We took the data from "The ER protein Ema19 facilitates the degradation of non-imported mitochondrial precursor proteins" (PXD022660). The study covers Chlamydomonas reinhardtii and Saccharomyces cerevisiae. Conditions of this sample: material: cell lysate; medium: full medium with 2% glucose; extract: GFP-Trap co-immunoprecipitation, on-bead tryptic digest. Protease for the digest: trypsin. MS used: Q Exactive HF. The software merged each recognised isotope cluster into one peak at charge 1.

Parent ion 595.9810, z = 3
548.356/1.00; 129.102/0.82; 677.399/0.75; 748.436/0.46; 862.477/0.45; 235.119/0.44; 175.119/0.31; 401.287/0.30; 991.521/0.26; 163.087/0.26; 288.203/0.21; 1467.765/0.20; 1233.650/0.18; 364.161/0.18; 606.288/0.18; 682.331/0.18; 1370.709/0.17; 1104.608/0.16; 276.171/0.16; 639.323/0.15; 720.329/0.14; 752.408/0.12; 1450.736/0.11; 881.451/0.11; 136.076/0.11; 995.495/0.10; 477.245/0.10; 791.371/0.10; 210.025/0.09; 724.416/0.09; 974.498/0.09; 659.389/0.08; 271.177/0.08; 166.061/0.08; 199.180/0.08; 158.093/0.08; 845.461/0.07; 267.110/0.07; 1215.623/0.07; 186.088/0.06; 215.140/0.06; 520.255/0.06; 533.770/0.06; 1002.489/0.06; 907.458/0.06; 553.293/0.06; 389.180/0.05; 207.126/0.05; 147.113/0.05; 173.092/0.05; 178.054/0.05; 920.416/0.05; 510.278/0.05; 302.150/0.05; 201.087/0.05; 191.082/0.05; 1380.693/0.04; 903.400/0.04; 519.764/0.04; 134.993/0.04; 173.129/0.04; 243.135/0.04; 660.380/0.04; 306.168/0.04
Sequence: [+43.0058]-FKPHELENAEFLLR, probability 90%
Chemical formula: C82H124N22O23
Calculated monoisotopic mass: 1784.9210 Da
Matched intensity: 71%
Bonds covered: 13 of 13
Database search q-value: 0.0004
Measured neutral mass: 1784.921 Da
Order taken from the database: none
Peaks accounted for:
548.356/1.00 [y4]; 129.102/0.82 [?]; 677.399/0.75 [y5]; 748.436/0.46 [y6]; 862.477/0.45 [y7]; 235.119/0.44 [int PH]; 175.119/0.31 [y1]; 401.287/0.30 [y3]; 991.521/0.26 [y8]; 163.087/0.26 [a1]; 288.203/0.21 [y2]; 1467.765/0.20 [y12]; 1233.650/0.18 [y10]; 364.161/0.18 [int PHE]; 606.288/0.18 [int PHELE]; 682.331/0.18 [b5]; 1370.709/0.17 [y11]; 1104.608/0.16 [y9]; 276.171/0.16 [?]; 639.323/0.15 [?]; 720.329/0.14 [int PHELEN]; 752.408/0.12 [?]; 1450.736/0.11 [y12-NH3]; 881.451/0.11 [?]; 136.076/0.11 [?]; 995.495/0.10 [?]; 477.245/0.10 [int PHEL]; 791.371/0.10 [?]; 210.025/0.09 [?]; 724.416/0.09 [?]; 974.498/0.09 [y8-NH3]; 659.389/0.08 [y5-H2O]; 271.177/0.08 [y2-NH3]; 166.061/0.08 [?]; 199.180/0.08 [?]; 158.093/0.08 [y1-NH3]; 845.461/0.07 [y7-NH3]; 267.110/0.07 [int HE]; 1215.623/0.07 [?]; 186.088/0.06 [int NA]; 215.140/0.06 [int EL-CO]; 520.255/0.06 [?]; 533.770/0.06 [?]; 1002.489/0.06 [?]; 907.458/0.06 [?]; 553.293/0.06 [b4]; 389.180/0.05 [?]; 207.126/0.05 [int PH-CO]; 147.113/0.05 [?]; 173.092/0.05 [int AE-CO]; 178.054/0.05 [?]; 920.416/0.05 [?]; 510.278/0.05 [?]; 302.150/0.05 [b2-NH3]; 201.087/0.05 [int AE]; 191.082/0.05 [b1]; 1380.693/0.04 [?]; 903.400/0.04 [?]; 519.764/0.04 [?]; 134.993/0.04 [?]; 173.129/0.04 [?]; 243.135/0.04 [int EL]; 660.380/0.04 [?]; 306.168/0.04 [?]